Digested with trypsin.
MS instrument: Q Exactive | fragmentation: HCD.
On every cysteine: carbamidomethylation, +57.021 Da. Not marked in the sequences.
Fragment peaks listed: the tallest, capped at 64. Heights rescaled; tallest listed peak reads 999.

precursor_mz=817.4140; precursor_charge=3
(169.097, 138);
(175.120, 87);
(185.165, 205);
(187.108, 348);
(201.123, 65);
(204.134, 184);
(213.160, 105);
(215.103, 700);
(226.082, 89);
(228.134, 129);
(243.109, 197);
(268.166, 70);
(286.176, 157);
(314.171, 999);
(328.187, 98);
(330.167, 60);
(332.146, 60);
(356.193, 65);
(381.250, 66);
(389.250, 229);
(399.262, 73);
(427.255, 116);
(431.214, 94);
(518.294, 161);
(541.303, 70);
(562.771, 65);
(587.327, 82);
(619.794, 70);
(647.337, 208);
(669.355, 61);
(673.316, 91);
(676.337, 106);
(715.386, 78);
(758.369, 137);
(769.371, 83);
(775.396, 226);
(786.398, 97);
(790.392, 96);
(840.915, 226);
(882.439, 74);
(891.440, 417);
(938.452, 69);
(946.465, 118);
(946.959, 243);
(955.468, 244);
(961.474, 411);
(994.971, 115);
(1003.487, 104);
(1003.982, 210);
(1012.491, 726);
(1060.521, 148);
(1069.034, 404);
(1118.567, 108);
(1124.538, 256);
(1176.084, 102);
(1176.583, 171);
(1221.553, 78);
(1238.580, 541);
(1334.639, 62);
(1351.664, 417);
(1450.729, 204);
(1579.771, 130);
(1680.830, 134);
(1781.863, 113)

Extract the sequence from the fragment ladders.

Since the precursor at m/z 817.4140 has charge 3+, its neutral mass is 2449.220 Da.

Start at 19.018 (water plus a proton) and follow the y series from the C-terminus:
y2 204.134: +185.116 = a gap, perhaps G + K
y4 389.250: +185.116 = a gap, perhaps G + K
y5 518.294: +129.044 = E
y6 647.337: +129.043 = E
y7 775.396: +128.059 = Q
y8 961.474: +186.078 = W
y9 1124.538: +163.064 = Y
y10 1238.580: +114.042 = N
y11 1351.664: +113.084 = L/I
y12 1450.729: +99.065 = V
y13 1579.771: +129.042 = E
y14 1680.830: +101.059 = T
y15 1781.863: +101.033 = T
MH+ - last y ion: 668.36 = unidentified residues

b ladder, read from the N-terminal end, beginning with a proton (1.007):
b2 215.103: +214.096 = a gap, perhaps D + V
b3 314.171: +99.068 = V
b4 427.255: +113.084 = L/I
b5 541.303: +114.048 = N
b6 669.355: +128.052 = Q

What the steps support is <214.096>VLNQTTEVLNYWQEE<185.116><185.116>; they leave the rest open. I and L are not distinguished.

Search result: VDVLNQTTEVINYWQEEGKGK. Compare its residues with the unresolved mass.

214.096: VD, 214.095 by calculation
185.116: GK, 185.116 by calculation
185.116: GK, 185.116 by calculation
Peptide mass: 2449.213 Da (calculated).

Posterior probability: 99%
Peak labels:
* 185.165 = internal-VL-CO
* 187.108 = a2
* 204.134 = y2
* 213.160 = internal-VL
* 215.103 = b2
* 228.134 = internal-LN
* 243.109 = internal-NQ
* 286.176 = a3
* 314.171 = b3
* 328.187 = internal-DVL
* 330.167 = internal-TEV
* 332.146 = internal-TTE
* 356.193 = internal-LNQ
* 389.250 = y4
* 399.262 = a4
* 427.255 = b4
* 431.214 = internal-TTEV
* 518.294 = y5
* 541.303 = b5
* 562.771 = y9++
* 619.794 = y10++
* 647.337 = y6
* 669.355 = b6
* 676.337 = y11++
* 758.369 = y7-NH3
* 775.396 = y7
* 790.392 = y13++
* 840.915 = y14++
* 882.439 = y15-H2O++
* 891.440 = y15++
* 946.465 = y16-H2O++
* 946.959 = y16-NH3++
* 955.468 = y16++
* 961.474 = y8
* 1003.487 = y17-H2O++
* 1003.982 = y17-NH3++
* 1012.491 = y17++
* 1060.521 = y18-NH3++
* 1069.034 = y18++
* 1118.567 = y19++
* 1124.538 = y9
* 1176.084 = y20++
* 1176.583 = y20++ 13C
* 1221.553 = y10-NH3
* 1238.580 = y10
* 1334.639 = y11-NH3
* 1351.664 = y11
* 1450.729 = y12
* 1579.771 = y13
* 1680.830 = y14
* 1781.863 = y15